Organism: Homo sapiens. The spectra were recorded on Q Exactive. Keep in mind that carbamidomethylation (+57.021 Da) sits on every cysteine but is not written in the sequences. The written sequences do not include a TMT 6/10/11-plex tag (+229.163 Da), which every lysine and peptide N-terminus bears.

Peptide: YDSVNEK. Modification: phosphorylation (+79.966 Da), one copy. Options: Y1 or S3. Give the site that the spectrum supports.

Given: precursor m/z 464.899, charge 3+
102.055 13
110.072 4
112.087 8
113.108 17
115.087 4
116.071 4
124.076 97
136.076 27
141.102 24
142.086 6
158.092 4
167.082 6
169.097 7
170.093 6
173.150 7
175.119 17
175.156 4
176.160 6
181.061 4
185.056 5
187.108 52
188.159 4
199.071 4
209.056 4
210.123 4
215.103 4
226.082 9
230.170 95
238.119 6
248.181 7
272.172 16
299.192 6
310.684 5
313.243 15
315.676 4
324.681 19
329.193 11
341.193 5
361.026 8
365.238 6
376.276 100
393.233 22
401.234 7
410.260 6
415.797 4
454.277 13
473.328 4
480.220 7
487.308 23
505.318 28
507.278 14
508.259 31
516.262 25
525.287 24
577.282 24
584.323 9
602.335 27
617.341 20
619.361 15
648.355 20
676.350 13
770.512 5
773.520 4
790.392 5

It is on S3, making the peptide YDS(+79.97)VNEK. Supporting ion data: b1 at 393.233 and b2 at 508.259. Fit: S3, not Y1.

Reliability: 99%
Fragment assignments:
102.06: imm. E
136.08: imm. Y
230.17: whole tag
365.24: a1
376.28: y1
393.23: b1
487.31: y2-H2O
505.32: y2
508.26: b2
577.28: b3-H3PO4
602.34: y3-NH3
619.36: y3
676.35: b4-H3PO4
790.39: b5-H3PO4